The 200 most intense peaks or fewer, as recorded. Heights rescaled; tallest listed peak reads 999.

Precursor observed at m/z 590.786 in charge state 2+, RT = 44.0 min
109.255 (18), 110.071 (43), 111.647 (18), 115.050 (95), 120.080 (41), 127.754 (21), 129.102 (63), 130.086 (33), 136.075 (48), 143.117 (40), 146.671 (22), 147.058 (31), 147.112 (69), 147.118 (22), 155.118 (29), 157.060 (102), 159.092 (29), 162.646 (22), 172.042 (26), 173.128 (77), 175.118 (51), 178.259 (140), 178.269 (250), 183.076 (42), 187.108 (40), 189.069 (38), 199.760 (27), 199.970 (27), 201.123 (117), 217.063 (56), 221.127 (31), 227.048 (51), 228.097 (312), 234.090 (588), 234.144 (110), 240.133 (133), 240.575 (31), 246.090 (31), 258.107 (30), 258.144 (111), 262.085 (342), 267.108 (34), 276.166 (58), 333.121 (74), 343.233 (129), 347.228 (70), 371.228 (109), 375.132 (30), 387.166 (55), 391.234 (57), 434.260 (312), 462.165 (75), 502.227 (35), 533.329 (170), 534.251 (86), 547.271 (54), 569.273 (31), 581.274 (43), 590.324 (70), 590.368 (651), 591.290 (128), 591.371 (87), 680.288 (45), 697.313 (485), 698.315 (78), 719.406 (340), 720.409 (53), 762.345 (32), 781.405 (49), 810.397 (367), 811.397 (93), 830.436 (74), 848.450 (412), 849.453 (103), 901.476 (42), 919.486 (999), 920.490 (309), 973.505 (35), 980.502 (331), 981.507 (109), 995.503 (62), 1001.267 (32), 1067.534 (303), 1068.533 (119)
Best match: SC[+71.0371]AEWVSLSK 90%
Modified residues: propionamide on C2; Theoretical neutral mass: 1179.5594 Da; Bonds covered: 9 of 9; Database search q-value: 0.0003
Peak annotations: 129.10 [y1-H2O]; 130.09 [y1-NH3]; 147.11 [y1]; 159.09 [immonium W]; 173.13 [int SL-CO]; 187.11 [int VS]; 201.12 [int SL]; 234.09 [a2]; 234.14 [y2]; 246.09 [int C[+71.0371]A]; 262.09 [b2]; 333.12 [b3]; 347.23 [y3]; 375.13 [int C[+71.0371]AE]; 387.17 [int AEW]; 434.26 [y4]; 462.17 [b4]; 502.23 [int EWVS]; 533.33 [y5]; 547.27 [y9++]; 719.41 [y6]; 720.41 [y6 M+1]; 830.44 [y7-H2O]; 848.45 [y7]; 849.45 [y7 M+1]; 901.48 [y8-H2O]; 919.49 [y8]; 920.49 [y8 M+1]

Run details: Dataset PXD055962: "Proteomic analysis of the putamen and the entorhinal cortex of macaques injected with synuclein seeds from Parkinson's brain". Conditions of this sample: organism: Papio (baboon). Digestion of the proteins employed trypsin. Fragmentation was carried out by HCD, with Orbitrap Fusion Lumos as the instrument.